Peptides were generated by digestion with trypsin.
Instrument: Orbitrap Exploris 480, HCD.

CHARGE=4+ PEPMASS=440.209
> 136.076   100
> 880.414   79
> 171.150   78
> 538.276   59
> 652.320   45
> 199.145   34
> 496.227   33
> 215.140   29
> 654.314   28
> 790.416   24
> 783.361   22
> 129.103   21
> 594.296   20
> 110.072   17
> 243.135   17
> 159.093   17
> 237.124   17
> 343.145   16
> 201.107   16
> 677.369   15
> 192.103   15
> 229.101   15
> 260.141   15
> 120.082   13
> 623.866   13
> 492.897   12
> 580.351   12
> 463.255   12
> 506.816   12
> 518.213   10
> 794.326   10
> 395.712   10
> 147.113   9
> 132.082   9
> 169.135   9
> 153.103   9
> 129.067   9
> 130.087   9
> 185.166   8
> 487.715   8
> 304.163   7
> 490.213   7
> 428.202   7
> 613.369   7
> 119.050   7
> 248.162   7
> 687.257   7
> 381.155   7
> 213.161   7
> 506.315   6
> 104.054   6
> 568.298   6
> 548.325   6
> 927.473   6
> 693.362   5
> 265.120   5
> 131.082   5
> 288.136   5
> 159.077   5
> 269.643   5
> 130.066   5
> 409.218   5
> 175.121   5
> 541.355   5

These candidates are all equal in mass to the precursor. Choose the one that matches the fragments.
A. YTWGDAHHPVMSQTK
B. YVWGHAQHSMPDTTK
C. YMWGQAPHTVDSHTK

A

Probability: 99%
Ion assignments: immonium M 104.054, immonium H 110.072, y1-18 129.103, y1-17 130.087, immonium Y 136.076, y1 147.113, immonium W 159.093, a2 237.124, y2 248.162, b2 265.120, internal GDAH 381.155, y7^2+ 395.712, y4 463.255, b4-18 490.213, y10^2+ 568.298, y5 594.296, y12^2+ 654.314, y6 693.362, y7 790.416, y8 927.473
Apparently also in the isolation window: VVLEPMNPHER [z=3] - y1 175.121, b2 199.145, y2 304.163, y4 538.276, y5 652.320, y6 783.361, y7 880.414